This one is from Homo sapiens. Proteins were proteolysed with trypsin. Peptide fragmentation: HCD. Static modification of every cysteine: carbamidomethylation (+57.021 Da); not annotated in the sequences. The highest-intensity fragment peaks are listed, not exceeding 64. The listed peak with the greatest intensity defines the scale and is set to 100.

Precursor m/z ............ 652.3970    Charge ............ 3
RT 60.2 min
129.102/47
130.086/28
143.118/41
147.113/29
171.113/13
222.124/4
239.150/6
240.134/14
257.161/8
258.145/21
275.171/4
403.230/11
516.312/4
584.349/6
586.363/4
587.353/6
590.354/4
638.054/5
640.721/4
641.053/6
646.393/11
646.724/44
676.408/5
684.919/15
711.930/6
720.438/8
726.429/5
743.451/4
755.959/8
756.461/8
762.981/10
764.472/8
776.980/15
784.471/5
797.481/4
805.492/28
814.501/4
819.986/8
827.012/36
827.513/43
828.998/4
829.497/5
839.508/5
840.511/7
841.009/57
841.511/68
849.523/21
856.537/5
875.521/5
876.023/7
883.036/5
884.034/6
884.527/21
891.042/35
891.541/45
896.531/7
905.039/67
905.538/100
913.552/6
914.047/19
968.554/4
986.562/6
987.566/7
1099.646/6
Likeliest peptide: AVSGLRSLTTLLRALGAQK, confident, 99%
Modifications: none
Backbone bonds with an ion: 14 of 18
Protein: Erythropoietin (EPO, P01588)
Location: 125-143
Neutral mass: 1954.169 Da
Ions assigned:
ion	m/z
y1	147.113
y2	275.171
y4	403.230
y5	516.312
y6	587.353
y7	743.451
y8	856.537
y11++	586.363
y14++	764.472
y16++	849.523
b2	171.113
b3	258.145
b6	584.349
b8	784.471
b10	986.562
b11	1099.646
b13++	684.919
b14++	720.438
b15++	776.980
b16++	805.492
b17++	841.009
b18++	905.039
y1-H2O	129.102
y1-NH3	130.086
y2-H2O	257.161
y7-NH3	726.429
y8-NH3	839.508
y14-NH3++	755.959
y16-H2O++	840.511
y17-H2O++	884.034
y17-NH3++	884.527
b3-H2O	240.134
b10-H2O	968.554
b13-NH3++	676.408
b14-NH3++	711.930
b18-NH3++	896.531
a2	143.118
precursor-H2O+++	646.393
precursor-NH3+++	646.724
y14-NH3++ M+1	756.461
b17++ M+1	841.511
b18++ M+1	905.538
b10 M+1	987.566